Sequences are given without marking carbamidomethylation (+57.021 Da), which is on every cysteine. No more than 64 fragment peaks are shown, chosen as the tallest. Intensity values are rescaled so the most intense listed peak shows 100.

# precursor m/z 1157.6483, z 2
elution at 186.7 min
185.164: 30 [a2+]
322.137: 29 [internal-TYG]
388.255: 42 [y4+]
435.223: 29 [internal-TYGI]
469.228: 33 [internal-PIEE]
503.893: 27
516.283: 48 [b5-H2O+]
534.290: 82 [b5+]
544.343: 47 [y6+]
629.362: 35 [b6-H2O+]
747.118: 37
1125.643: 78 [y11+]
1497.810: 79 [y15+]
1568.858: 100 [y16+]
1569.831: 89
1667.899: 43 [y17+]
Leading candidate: LVTYGIVAGDVTPIEEIGVIGAK [high, 90%]
Modified residues: none
Monoisotopic mass: 2313.2832 Da
Matched intensity: 81%
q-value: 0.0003

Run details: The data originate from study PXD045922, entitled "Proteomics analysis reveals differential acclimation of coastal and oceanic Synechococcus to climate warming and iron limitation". Sample details: organism: Synechococcus sp; material: cells; medium: Aquil synthetic seawater. Enzyme used for proteolysis: trypsin. The mass spectrometer used for acquisition was Q Exactive.